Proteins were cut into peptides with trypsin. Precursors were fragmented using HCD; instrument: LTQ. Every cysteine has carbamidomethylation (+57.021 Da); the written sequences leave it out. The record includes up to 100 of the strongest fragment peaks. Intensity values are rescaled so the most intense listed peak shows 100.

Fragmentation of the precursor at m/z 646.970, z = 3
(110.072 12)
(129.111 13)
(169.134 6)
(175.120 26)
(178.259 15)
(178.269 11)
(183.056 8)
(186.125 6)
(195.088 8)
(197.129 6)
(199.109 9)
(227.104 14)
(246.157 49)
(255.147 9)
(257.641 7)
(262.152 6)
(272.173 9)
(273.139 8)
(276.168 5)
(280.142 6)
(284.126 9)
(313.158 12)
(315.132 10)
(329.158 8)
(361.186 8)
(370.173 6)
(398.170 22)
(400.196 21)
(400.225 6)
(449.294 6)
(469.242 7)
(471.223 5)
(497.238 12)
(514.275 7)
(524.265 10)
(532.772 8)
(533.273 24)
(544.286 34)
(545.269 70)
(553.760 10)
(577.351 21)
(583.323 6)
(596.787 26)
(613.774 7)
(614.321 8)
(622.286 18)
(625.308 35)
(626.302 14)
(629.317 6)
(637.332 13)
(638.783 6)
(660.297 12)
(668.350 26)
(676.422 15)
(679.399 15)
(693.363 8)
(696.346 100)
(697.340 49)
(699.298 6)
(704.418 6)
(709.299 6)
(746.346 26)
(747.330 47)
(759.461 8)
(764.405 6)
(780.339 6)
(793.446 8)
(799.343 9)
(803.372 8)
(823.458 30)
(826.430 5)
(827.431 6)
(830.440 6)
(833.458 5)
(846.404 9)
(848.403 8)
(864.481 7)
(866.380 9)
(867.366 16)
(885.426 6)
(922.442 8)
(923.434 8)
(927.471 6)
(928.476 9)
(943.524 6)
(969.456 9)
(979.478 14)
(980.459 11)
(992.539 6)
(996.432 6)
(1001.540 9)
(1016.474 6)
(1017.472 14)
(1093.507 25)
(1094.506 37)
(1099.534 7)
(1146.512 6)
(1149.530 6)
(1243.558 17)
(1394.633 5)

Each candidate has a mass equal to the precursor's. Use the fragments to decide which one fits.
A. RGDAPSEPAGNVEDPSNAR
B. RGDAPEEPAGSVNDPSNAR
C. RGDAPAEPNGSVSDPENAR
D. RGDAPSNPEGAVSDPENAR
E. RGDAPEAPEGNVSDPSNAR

E, namely RGDAPEAPEGNVSDPSNAR.

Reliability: 99%
Annotation: {"b7": 697.34, "y2": 246.16, "b11": 1094.51, "y5": 544.29, "y7": 746.35, "y1": 175.12, "internal PEGN": 398.17, "b4": 400.20, "b5": 497.24, "b10": 980.46, "internal DAP": 284.13, "b3": 329.16, "b9": 923.43, "y10": 1016.47, "internal PSNA": 370.17, "y9-H2O(2+)": 471.22}